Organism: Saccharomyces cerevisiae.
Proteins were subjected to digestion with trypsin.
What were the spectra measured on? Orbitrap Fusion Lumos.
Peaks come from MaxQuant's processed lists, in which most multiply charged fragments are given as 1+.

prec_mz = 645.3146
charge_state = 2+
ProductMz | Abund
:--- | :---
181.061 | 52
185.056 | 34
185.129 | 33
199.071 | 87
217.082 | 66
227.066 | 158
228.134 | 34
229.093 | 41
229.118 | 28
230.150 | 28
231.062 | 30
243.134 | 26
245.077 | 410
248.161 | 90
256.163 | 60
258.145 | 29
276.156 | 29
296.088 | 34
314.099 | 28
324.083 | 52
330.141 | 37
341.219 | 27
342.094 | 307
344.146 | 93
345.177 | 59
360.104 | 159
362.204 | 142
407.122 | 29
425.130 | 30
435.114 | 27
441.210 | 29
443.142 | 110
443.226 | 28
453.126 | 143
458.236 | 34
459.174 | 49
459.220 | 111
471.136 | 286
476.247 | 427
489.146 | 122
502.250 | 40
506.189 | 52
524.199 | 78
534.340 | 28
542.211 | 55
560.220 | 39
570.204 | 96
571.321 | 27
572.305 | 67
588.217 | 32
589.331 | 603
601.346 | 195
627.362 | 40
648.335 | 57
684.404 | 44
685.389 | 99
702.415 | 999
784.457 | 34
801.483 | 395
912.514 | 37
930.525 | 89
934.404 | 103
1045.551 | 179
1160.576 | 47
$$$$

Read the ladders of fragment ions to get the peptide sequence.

For precursor m/z 645.3146 and charge 2+: neutral mass 1288.615 Da.

y ladder, read from the C-terminal end, beginning with water plus a proton (19.018):
y2 248.161: +229.143 = possibly K + T (order not shown)
y3 362.204: +114.043 = N
y4 476.247: +114.043 = N
y5 589.331: +113.084 = L/I
y6 702.415: +113.084 = L/I
y7 801.483: +99.068 = V
y8 930.525: +129.042 = E
y9 1045.551: +115.026 = D
y10 1160.576: +115.025 = D
Interval from the last y ion to the full peptide (MH+): 129.05 = E

Reading from the N-terminal end, the b series starts at a proton (1.007):
b2 245.077: +244.070 = possibly D + E, or M(+15.99) + P (order not shown)
b3 360.104: +115.027 = D
b4 489.146: +129.042 = E
b5 588.217: +99.071 = V

Putting the steps together: EDDEVLLNN[gap 229.143]. This is not a full sequence. Leu and Ile weigh the same, so both are written L.

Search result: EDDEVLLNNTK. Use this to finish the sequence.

- TK: calculated 229.143, observed 229.143
Whole peptide: calculated 1288.615 Da, measured 1288.615.

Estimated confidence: 99%
Peak annotations:
y2 +TK	248.161
y3 +N	362.204
y4 +N	476.247
y5 +L	589.331
y6 +L	702.415
y7 +V	801.483
y8 +E	930.525
y9 +D	1045.551
y10 +D	1160.576
b2 +ED	245.077
b3 +D	360.104
b4 +E	489.146
b5 +V	588.217
y2-H2O	230.150
y3-NH3	345.177
y4-H2O	458.236
y4-NH3	459.220
y5-H2O	571.321
y5-NH3	572.305
y6-H2O	684.404
y6-NH3	685.389
y7-NH3	784.457
y8-H2O	912.514
b2-H2O	227.066
b3-H2O	342.094
b4-H2O	471.136
b5-H2O	570.204
a2	217.082
a5	560.220
int(LN)	228.134
int(NN)	229.093
int(EV)	229.118
int(DD)	231.062
int(NNT)	330.141
int(LLN)	341.219
int(DEV)	344.146
int(LNNT)	443.226
int(DDEV)	459.174